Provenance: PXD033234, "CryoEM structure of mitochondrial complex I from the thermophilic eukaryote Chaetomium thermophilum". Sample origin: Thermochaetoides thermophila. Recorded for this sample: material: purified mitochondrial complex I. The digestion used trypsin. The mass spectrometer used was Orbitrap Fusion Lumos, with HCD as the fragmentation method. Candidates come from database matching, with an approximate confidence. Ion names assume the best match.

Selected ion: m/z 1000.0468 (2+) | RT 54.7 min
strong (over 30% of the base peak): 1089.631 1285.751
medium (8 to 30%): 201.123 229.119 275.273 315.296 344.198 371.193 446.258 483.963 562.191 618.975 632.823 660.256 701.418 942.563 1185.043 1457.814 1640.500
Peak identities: 201.12 a2, 229.12 b2, 344.20 PVF internal, 371.19 ALAD internal, 446.26 y4, 701.42 y7, 942.56 y9, 1089.63 y10, 1285.75 y12
Match: VESLNGNPVFIQALADLAK
Probability: 90%
Alternative assignments: none found
PTMs: none; Precursor error: +0.2 ppm; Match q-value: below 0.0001; Organism: Chaetomium thermophilum; Observed mass: 1998.079 Da; Order not fixed by the main ion series: V1-E2, S3-N7, P8-V9, I11-Q12, A13-A15, D16-K19